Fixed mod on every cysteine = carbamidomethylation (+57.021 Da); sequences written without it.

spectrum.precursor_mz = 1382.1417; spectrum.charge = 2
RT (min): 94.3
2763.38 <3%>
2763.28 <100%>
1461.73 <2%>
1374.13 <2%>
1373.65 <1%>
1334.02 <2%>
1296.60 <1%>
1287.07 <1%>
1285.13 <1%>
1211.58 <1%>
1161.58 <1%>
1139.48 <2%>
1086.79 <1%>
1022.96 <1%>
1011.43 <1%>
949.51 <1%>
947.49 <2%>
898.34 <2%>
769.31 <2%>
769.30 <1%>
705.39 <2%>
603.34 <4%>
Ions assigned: y6 at 603.34; y9 at 947.49; y11 at 1161.58; y14 at 1461.73; b6 at 769.30; b7 at 898.34; b8 at 1011.43; b9 at 1139.48; precursor at 2763.28
Possible peptides:
1. YIDFDDELQYVSNDVGWTNLGATK: very likely
Mods: none; Calculated mass: 2762.2712 Da; Precursor error: -0.8 ppm; Backbone bonds with an ion: 8 of 23; Neutral mass: 2762.269 Da; Cleavage: one end was not made by the enzyme; Order not fixed by the main ion series: Y1-D6, V11-N13, D14-V15, G16-T18, N19-K24

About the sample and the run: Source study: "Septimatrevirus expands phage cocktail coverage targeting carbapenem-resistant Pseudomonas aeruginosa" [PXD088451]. The protease here was trypsin. Tandem mass spectra were obtained on timsTOF HT.